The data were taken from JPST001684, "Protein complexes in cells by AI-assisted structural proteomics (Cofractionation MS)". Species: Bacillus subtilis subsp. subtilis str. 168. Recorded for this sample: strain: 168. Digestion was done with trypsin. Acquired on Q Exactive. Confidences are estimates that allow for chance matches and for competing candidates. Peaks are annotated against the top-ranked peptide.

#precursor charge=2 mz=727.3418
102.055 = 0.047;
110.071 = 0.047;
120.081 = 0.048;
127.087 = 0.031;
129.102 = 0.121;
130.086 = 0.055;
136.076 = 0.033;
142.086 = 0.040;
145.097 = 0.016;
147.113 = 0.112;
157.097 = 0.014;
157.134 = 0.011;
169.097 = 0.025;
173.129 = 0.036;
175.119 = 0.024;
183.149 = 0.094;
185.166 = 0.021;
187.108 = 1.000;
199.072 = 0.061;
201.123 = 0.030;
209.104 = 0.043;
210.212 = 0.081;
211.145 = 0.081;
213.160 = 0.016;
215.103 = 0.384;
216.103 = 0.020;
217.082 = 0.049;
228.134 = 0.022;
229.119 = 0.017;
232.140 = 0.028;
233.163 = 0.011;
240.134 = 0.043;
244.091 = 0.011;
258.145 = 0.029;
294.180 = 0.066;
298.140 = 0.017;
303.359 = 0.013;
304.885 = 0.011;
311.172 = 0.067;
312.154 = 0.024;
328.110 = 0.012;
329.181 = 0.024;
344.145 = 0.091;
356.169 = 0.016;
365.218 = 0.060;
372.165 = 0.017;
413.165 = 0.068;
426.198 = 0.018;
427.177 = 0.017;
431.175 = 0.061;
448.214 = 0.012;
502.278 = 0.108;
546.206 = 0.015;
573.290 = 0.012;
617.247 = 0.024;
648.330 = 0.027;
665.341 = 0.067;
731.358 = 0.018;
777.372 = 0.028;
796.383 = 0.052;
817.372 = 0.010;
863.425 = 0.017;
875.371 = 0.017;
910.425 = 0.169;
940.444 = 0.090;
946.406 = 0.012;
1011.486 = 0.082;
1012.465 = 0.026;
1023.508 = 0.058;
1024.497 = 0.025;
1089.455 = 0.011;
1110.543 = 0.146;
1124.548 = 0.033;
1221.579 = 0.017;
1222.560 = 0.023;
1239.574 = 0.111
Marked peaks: 147.113: y1 +K | 294.180: y2 +F | 365.218: y3 +A | 502.278: y4 +H | 665.341: y5 +Y | 796.383: y6 +M | 910.425: y7 +N | 1023.508: y8 +L | 1110.543: y9 +S | 1239.574: y10 +E | 215.103: b2 +DV | 344.145: b3 +E | 431.175: b4 +S | 1089.455: b9 | 129.102: y1-18 | 130.086: y1-17 | 1221.579: y10-18 | 1222.560: y10-17 | 413.165: b4-18 | 187.108: a2 | 173.129: int SL-28 | 199.072: int ES-18 | 201.123: int SL | 209.104: int HA | 217.082: int ES | 228.134: int LN | 229.119: int VE | 356.169: int HAF | 372.165: int YHA | 102.055: imm(E) | 110.071: imm(H) | 120.081: imm(F) | 136.076: imm(Y)
Peptide: DVESLNMYHAFK - firm
Modified residues: none | Theoretical neutral mass: 1452.6708 Da | Error: -1.2 ppm | Intensity explained: 72% | Bond coverage: 10 of 11 | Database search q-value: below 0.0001 | Protein: Trehalose-6-phosphate hydrolase (treA, P39795) | Position in protein: 385-396 | Taxon: Bacillus subtilis